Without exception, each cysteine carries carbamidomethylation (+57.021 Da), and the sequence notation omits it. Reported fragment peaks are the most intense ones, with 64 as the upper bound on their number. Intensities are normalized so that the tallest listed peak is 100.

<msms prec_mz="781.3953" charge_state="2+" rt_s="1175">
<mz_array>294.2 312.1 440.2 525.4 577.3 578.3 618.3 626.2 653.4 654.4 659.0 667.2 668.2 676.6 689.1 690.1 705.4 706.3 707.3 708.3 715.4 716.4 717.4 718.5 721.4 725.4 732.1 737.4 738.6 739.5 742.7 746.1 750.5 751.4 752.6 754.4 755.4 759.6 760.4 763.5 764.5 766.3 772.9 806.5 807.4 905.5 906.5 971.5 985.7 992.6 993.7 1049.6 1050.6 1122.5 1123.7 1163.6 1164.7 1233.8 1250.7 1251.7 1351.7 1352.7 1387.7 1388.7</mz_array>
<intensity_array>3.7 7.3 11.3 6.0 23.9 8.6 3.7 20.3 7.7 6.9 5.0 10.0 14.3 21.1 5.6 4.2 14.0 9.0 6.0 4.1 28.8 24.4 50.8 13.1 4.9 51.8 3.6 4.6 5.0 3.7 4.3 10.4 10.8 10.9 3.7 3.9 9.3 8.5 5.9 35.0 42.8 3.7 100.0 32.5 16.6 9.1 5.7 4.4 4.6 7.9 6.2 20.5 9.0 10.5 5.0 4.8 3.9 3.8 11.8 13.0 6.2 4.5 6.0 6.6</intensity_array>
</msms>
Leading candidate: LPTSNGSVTQHQHR - 99%
Modified residues: none | Elemental formula: C64H104N24O22 | Monoisotopic mass: 1560.7757 Da | Explained intensity: 33% | Bonds covered: 10 of 13 | Protein match: Uncharacterized protein (HNR31_002583, A0A7V9Z882) | Position in protein: 156-169 | Organism: Thermaerobacillus caldiproteolyticus | Termini: one end was not made by the enzyme | Residues the ladder does not order: L1-P2, T3-S4, Q12-H13
Fragment annotation: 440.2 -> y3 | 577.3 -> y4 | 705.4 -> y5 | 806.5 -> y6 | 905.5 -> y7 | 992.6 -> y8 | 1049.6 -> y9 | 525.4 -> y9++ | 1163.6 -> y10 | 1351.7 -> y12 | 676.6 -> y12++ | 985.7 -> b10 | 1122.5 -> b11 | 1387.7 -> b13 | 738.6 -> b8-H2O | 626.2 -> y11++ or b12++ | 1250.7 -> y11 or b12 | 578.3 -> y4 iso1 | 807.4 -> y6 iso1 | 906.5 -> y7 iso1 | 993.7 -> y8 iso1 | 1050.6 -> y9 iso1 | 1123.7 -> b11 iso1 | 1164.7 -> y10 iso1 | 1352.7 -> y12 iso1

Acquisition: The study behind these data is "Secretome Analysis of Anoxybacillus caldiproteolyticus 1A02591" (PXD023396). The origin of the sample is Thermaerobacillus caldiproteolyticus. Culture supernatant after 12 h at 55°C in casein medium; proteins precipitated with TCA/acetone, denatured in guanidine-HCl, reduced, alkylated, trypsin digested, ZipTip C18 desalted; LC-MS/MS on LTQ Orbitrap Elite. Sample details: strain: 1A02591; material: culture supernatant (secretome); medium: casein medium (0.3% casein, 0.2% yeast extract, artificial seawater, pH 7.5); time: 12 h growth at 55°C; extract: TCA/acetone precipitated proteins, trypsin digest; genome: JAEILW000000000. The peptides come from proteins digested with trypsin. Fragmentation by CID; spectra measured on LTQ Orbitrap Elite. Fragment tolerance: 0.5 m/z.